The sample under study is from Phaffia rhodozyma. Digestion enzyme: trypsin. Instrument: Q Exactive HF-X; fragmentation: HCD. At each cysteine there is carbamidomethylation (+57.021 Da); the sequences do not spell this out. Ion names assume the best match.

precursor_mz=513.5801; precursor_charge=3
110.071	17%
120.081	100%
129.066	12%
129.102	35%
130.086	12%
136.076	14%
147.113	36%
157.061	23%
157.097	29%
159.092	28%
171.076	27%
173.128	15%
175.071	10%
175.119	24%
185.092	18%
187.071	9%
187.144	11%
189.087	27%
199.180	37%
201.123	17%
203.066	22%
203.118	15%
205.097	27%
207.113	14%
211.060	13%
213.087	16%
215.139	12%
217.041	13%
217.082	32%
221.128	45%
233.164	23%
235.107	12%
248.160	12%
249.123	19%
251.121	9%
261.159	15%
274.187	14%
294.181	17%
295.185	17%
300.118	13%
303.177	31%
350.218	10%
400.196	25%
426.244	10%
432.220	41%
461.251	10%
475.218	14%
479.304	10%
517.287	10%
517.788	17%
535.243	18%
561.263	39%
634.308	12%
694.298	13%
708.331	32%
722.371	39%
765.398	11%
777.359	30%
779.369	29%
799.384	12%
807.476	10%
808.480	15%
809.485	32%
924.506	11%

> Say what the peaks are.
| m/z | ion |
|---|---|
| 175.12 | y1 +R |
| 303.18 | y3 +GA |
| 432.22 | y4 +E |
| 561.26 | y5 +E |
| 708.33 | y6 +F |
| 779.37 | y7 +A |
| 185.09 | b2 +SP |
| 300.12 | b3 +D |
| 157.10 | a2 |
| 461.25 | int. AFK(+114.04) |
| 120.08 | imm F |

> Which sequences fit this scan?
SPDAFK(+114.04)AFEEGAR (confidence 99%)

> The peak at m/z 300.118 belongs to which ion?
The peak at m/z 300.118 belongs to b3, i.e. the first 3 residues (SPD), charge 1+.

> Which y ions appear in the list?
y1, y3, y4, y5, y6 and y7.